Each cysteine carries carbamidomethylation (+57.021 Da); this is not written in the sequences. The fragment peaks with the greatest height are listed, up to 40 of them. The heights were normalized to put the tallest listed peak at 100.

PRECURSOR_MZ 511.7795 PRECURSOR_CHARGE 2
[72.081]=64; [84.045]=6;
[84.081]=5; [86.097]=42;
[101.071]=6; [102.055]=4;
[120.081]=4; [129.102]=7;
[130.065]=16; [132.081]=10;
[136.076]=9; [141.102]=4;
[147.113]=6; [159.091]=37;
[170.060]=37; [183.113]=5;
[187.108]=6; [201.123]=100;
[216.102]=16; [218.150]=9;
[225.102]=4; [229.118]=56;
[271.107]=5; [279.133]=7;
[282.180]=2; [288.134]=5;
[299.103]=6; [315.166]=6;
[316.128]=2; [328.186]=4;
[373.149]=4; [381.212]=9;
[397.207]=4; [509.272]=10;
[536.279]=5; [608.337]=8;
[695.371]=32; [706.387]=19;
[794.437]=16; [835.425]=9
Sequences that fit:
1. DLVSVGAYAK [very high, 99%]
Formula: C46H75N11O15
Calculated mass: 1021.5444 Da
Error: +0.0 ppm
Share of listed intensity explained: 65%
Bonds covered: 7 of 9
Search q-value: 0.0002
Protein: Flagellum-specific ATP synthase (fliI, P52612)
Location: 403-412
Organism: Escherichia coli
Neutral mass: 1021.544 Da
Order taken from the database: D1-L2, G6-A7
Explained peaks: 201.123 = a2, 72.081 = imm(V), 229.118 = b2, 86.097 = imm(L/I), 695.371 = y7, 794.437 = y8, 509.272 = y5, 381.212 = y3, 218.150 = y2, 136.076 = imm(Y), 608.337 = y6, 129.102 = y1-H2O, 147.113 = y1, 187.108 = int. VS, 315.166 = int. SVGA, 84.081 = imm(K-NH3), 328.186 = b3, 397.207 = b4-H2O

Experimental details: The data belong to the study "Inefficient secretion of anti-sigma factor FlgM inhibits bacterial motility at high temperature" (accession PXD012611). Sampled organism(s): Escherichia coli. Sample conditions: run type: fraction series; material: cells; pool: peptides of all growth temperatures (37°C and 42°C); extract: high pH reversed-phase peptide fraction. Digested with trypsin. Note that the instrument was Q Exactive.